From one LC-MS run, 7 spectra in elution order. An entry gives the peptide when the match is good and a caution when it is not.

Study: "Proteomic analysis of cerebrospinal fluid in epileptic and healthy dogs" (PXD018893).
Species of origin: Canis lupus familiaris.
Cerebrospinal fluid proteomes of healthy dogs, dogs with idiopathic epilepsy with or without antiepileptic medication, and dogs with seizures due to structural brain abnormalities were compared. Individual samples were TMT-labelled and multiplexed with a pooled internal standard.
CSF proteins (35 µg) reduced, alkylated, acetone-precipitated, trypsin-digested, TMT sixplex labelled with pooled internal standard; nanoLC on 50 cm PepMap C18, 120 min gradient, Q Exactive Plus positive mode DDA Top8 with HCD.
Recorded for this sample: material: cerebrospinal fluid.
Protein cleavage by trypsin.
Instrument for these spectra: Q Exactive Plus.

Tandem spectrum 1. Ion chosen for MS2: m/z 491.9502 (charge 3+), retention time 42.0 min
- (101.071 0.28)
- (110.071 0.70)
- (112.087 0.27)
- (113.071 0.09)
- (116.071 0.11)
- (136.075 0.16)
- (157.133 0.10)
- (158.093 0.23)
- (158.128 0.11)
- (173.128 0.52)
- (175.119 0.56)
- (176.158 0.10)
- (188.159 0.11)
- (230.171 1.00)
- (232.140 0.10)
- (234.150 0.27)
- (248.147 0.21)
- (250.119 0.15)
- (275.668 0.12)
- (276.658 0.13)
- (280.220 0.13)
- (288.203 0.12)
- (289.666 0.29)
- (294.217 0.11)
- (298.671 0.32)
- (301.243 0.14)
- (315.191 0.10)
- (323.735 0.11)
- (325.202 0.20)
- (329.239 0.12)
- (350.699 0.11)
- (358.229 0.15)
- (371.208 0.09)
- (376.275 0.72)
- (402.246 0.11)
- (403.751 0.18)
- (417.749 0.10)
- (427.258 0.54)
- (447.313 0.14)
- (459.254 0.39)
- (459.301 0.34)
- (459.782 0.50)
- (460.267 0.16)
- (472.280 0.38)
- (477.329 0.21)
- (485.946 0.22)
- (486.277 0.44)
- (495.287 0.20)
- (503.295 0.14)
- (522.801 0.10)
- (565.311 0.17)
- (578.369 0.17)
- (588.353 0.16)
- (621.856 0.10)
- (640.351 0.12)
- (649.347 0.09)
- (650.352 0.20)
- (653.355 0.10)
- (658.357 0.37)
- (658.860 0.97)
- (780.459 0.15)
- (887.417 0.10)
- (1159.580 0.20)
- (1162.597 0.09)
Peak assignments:
175.12 y(1) +R
232.14 y(2) +G
402.25 y(4) +GL
503.30 y(5) +T
640.35 y(6) +H
887.42 y(8) +SC[Carbamidomethyl]
294.22 b(1)^2 +[TMT6plex]-K[TMT6plex]
417.75 b(3)^2 +SC[Carbamidomethyl]
486.28 b(4)^2 +H
565.31 b(6)^2 +TG
621.86 b(7)^2 +L
158.09 y(1)-17
485.95 precursor-18^3
110.07 imm(H)
112.09 imm(R-17)
230.17 tag ion
Peptide: [TMT6plex]-K[TMT6plex]SC[Carbamidomethyl]HTGLGR (good)
Calculated mass: 1472.8288 Da
Mass error: +0.0 ppm
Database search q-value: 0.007

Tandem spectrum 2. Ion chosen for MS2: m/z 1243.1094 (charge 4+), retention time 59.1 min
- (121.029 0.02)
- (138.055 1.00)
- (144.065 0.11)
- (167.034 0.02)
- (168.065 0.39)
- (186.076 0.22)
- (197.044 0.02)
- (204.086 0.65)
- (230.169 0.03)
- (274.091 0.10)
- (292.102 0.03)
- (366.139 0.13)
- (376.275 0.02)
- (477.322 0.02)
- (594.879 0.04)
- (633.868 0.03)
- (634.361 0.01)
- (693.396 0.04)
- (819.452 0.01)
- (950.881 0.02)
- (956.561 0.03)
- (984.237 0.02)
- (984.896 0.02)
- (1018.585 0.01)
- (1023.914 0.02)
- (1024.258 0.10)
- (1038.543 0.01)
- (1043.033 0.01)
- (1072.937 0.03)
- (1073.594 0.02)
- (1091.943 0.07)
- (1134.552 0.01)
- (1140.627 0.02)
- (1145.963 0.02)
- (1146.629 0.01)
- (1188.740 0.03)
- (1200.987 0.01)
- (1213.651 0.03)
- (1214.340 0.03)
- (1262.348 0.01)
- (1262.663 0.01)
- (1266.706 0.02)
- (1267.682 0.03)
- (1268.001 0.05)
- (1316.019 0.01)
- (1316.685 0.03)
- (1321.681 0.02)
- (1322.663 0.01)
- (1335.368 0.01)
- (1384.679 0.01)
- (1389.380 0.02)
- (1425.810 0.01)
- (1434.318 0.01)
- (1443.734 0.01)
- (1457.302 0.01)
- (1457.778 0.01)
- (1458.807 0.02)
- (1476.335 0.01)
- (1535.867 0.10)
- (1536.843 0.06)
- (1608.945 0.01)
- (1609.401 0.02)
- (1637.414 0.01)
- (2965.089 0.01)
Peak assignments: -
Peptide: unidentified

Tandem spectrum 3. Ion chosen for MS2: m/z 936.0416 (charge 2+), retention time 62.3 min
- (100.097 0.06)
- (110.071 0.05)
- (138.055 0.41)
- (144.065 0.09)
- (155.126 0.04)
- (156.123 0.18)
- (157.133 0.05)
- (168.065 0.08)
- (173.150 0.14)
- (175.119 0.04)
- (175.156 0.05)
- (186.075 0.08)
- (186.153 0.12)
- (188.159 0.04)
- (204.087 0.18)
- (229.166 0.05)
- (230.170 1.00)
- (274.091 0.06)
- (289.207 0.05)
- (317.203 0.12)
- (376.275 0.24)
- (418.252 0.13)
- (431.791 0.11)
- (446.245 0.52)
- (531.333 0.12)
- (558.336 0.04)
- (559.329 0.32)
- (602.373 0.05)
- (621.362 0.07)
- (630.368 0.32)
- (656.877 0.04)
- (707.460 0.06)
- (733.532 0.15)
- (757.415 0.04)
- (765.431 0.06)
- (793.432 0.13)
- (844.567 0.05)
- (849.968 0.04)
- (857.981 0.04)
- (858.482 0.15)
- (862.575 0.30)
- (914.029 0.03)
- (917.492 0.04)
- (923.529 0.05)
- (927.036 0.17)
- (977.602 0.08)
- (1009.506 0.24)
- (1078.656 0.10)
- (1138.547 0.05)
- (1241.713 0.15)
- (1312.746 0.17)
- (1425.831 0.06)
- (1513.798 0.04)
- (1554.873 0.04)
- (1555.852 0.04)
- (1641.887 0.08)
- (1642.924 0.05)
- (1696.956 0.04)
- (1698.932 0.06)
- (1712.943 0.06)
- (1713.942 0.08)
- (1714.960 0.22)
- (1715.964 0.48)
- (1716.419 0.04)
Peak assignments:
376.28 y(1) +K[TMT6plex]
733.53 y(2) +K[TMT6plex]
862.58 y(3) +E
977.60 y(4) +D
1078.66 y(5) +T
1241.71 y(6) +Y
621.36 y(6)^2
1312.75 y(7) +A
656.88 y(7)^2
1425.83 y(8) +I
1554.87 y(9) +E
317.20 b(1) +[TMT6plex]-S
446.25 b(2) +E
559.33 b(3) +I
630.37 b(4) +A
793.43 b(5) +Y
1009.51 b(7) +TD
1138.55 b(8) +E
844.57 y(3)-18
289.21 a(1)
418.25 a(2)
531.33 a(3)
602.37 a(4)
765.43 a(5)
927.04 precursor-18^2
230.17 tag ion
Peptide: [TMT6plex]-SEIAYTDEK[TMT6plex]K[TMT6plex] (firm)
Calculated mass: 1870.0656 Da
Mass error: +1.6 ppm
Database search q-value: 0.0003

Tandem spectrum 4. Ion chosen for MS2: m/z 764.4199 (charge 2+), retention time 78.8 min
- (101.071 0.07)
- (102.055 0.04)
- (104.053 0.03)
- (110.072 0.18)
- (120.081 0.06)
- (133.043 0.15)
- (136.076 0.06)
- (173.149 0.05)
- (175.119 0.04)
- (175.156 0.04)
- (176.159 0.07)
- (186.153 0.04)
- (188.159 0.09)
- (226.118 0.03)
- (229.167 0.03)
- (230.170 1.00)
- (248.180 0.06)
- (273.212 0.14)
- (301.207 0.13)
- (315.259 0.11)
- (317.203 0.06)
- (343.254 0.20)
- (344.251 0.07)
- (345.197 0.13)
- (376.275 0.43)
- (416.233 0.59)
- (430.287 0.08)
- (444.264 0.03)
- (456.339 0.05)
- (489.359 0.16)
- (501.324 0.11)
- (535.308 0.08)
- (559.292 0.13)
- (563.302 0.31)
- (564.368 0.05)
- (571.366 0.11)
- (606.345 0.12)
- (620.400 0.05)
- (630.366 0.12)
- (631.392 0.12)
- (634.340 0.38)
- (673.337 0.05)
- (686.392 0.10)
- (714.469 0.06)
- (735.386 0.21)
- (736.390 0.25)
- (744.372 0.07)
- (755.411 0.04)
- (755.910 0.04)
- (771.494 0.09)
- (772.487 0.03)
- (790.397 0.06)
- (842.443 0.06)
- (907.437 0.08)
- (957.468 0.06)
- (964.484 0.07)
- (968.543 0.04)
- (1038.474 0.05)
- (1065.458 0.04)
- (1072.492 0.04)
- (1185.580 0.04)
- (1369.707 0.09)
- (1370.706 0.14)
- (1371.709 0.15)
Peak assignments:
376.28 y(1) +K[TMT6plex]
842.44 y(5)
957.47 y(6) +D
1072.49 y(7) +D
1185.58 y(8) +I
343.25 b(1) +[TMT6plex]-L
456.34 b(2) +I
571.37 b(3) +D
686.39 b(4) +D
964.48 b(6) +YD
315.26 a(1)
755.41 precursor-18^2
755.91 precursor-17^2
136.08 imm(Y)
230.17 tag ion
Peptide: [TMT6plex]-LIDDYDSTK[TMT6plex] (good)
Calculated mass: 1526.8234 Da
Mass error: +1.2 ppm
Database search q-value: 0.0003
Probable co-eluting peptide: [TMT6plex]-DVDNAYMIK[TMT6plex], 2+, precursor 763.92. Ions: b(2) 444.26, y(2) 489.36, b(3) 559.29, y(3) 620.40, b(4) 673.34, b(5) 744.37, b(6) 907.44, y(6) 968.54, b(7) 1038.47

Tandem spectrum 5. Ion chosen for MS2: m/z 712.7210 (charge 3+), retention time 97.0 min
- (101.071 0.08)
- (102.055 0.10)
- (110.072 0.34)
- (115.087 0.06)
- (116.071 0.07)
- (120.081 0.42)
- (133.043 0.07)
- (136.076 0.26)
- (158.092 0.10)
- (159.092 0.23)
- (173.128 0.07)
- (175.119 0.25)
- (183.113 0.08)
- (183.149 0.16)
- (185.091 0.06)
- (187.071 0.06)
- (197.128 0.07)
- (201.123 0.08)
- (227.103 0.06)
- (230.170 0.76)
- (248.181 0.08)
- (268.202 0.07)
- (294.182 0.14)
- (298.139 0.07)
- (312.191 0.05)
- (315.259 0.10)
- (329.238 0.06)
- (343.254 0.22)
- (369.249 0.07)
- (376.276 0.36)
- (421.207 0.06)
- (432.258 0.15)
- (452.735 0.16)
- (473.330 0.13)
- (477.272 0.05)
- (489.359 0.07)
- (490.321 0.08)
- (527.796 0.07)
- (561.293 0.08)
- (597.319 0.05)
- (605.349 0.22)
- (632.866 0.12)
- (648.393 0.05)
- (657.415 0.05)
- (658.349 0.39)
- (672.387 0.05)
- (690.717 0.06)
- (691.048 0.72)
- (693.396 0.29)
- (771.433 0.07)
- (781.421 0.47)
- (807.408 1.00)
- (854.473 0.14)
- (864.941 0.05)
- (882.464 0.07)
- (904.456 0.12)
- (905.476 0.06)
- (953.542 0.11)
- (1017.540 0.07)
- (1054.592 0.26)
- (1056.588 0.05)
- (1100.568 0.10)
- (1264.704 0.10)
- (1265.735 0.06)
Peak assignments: -
Peptide: no reliable match

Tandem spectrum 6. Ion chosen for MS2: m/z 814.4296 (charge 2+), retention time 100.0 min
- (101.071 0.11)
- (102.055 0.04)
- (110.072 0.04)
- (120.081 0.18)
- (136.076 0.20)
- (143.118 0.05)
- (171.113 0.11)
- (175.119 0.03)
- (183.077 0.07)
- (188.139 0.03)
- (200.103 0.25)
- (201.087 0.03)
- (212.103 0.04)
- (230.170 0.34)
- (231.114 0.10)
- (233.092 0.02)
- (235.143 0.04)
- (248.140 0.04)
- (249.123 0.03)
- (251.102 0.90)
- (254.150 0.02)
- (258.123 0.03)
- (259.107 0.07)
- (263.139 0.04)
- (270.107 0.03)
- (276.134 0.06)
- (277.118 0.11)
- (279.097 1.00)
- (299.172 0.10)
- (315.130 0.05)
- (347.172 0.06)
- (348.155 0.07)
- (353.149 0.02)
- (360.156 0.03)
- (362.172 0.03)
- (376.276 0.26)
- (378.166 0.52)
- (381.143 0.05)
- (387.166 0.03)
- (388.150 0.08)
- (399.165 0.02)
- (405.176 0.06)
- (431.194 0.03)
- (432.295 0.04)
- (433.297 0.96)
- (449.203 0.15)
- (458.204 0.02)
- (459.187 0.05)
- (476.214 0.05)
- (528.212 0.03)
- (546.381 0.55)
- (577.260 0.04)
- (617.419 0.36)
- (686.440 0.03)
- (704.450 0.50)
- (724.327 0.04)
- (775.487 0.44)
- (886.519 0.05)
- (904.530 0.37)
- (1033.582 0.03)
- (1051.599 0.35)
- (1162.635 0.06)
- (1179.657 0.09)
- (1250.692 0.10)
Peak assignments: -
Peptide: unassigned

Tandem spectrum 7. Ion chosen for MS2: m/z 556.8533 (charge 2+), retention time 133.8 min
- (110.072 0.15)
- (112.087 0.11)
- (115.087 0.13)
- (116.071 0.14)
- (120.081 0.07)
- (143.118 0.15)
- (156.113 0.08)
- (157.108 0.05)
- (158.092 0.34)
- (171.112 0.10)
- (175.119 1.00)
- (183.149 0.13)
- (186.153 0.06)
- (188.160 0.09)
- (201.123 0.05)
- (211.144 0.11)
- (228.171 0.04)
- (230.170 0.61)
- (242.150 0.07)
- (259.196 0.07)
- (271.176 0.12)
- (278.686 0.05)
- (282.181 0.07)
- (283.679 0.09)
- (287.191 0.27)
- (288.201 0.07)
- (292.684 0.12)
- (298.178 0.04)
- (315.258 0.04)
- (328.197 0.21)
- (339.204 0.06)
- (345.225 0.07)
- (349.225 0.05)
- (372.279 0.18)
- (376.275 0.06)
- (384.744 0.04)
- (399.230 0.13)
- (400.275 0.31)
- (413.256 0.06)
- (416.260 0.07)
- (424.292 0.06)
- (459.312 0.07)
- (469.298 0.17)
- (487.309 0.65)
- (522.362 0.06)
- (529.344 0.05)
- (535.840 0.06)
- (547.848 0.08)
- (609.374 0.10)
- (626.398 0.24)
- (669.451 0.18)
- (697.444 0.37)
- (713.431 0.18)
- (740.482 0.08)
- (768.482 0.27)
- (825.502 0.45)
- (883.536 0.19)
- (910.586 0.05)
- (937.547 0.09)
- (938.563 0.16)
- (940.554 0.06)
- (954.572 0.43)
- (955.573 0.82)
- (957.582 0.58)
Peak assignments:
175.12 y(1) +R
288.20 y(2) +L
345.23 y(3) +G
416.26 y(4) +A
529.34 y(5) +L
626.40 y(6) +P
713.43 y(7) +S
287.19 b(1) +[TMT6plex]-G
400.28 b(2) +L
487.31 b(3) +S
697.44 b(5) +PL
768.48 b(6) +A
825.50 b(7) +G
157.11 y(1)-18
158.09 y(1)-17
271.18 y(2)-17
328.20 y(3)-17
609.37 y(6)-17
469.30 b(3)-18
259.20 a(1)
372.28 a(2)
459.31 a(3)
669.45 a(5)
740.48 a(6)
547.85 precursor-18^2
143.12 internal-GL-28
171.11 internal-GL
183.15 internal-PL-28
201.12 internal-LS
211.14 internal-PL
242.15 internal-LAG
282.18 internal-PLA
298.18 internal-LSP
339.20 internal-PLAG
112.09 imm(R-17)
230.17 tag ion
Peptide: [TMT6plex]-GLSPLAGLR (firm)
Calculated mass: 1111.6916 Da
Mass error: +0.4 ppm
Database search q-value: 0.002